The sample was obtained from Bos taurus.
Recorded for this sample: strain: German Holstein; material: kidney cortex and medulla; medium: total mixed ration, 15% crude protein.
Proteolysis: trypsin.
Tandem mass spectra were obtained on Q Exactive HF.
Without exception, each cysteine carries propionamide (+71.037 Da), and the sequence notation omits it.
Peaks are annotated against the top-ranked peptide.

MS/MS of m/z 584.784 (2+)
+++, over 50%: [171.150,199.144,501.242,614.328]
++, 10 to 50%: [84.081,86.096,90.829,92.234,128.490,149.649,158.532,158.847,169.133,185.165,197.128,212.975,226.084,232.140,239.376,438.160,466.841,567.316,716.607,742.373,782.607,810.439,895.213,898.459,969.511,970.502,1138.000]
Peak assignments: Imm-L/I at 86.10; b_2-H2O at 226.08; y_2 at 232.14; b_4-H2O at 438.16; y_5 at 501.24; y_6 at 614.33; y_8 at 810.44
Proposed sequence: ENDPVLGPDGR
Posterior probability: 0.90
PTMs: none | Monoisotopic mass: 1167.5520 Da | Share of listed intensity explained: 32% | Cleavages seen: 4 of 10 | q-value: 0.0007